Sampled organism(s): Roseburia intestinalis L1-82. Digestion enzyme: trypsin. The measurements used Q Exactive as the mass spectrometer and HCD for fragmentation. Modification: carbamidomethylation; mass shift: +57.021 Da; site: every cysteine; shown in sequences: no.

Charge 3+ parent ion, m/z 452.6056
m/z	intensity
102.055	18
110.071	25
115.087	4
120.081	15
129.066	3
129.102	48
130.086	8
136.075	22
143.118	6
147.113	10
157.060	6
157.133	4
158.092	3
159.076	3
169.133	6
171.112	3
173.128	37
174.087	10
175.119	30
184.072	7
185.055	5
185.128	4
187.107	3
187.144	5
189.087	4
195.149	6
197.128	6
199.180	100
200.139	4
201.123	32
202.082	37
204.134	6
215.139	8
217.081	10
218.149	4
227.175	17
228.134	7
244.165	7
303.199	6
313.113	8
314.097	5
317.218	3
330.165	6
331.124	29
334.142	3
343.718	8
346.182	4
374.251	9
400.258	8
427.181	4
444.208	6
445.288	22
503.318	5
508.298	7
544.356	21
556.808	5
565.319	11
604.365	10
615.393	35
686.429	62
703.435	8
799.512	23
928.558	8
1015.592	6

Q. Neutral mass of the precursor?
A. 1354.795 Da, calculated as (m/z − 1.00728) × 3.

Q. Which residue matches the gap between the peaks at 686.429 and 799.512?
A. Gap 113.083: leucine or isoleucine (L/I), residue mass 113.084.

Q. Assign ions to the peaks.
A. 175.12 y1 | 374.25 y3 | 445.29 y4 | 544.36 y5 | 615.39 y6 | 686.43 y7 | 343.72 y7++ | 799.51 y8 | 400.26 y8++ | 928.56 y9 | 1015.59 y10 | 508.30 y10++ | 565.32 y11++ | 227.18 b2 | 158.09 y1-NH3 | 556.81 y11-NH3++ | 199.18 a2 | 143.12 int. AV-CO | 157.13 int. IA-CO | 171.11 int. AV | 174.09 int. NS-CO | 184.07 int. NS-H2O | 185.13 int. IA | 189.09 int. SE-CO | 200.14 int. AK | 202.08 int. NS | 217.08 int. SE | 228.13 int. IN | 313.11 int. NSE-H2O | 330.17 int. SEI | 331.12 int. NSE | 444.21 int. INSE | 102.06 imm E

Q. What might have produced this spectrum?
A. LINSEIAAVAAKR 99%

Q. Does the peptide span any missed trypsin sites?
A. 1 skipped, after K12.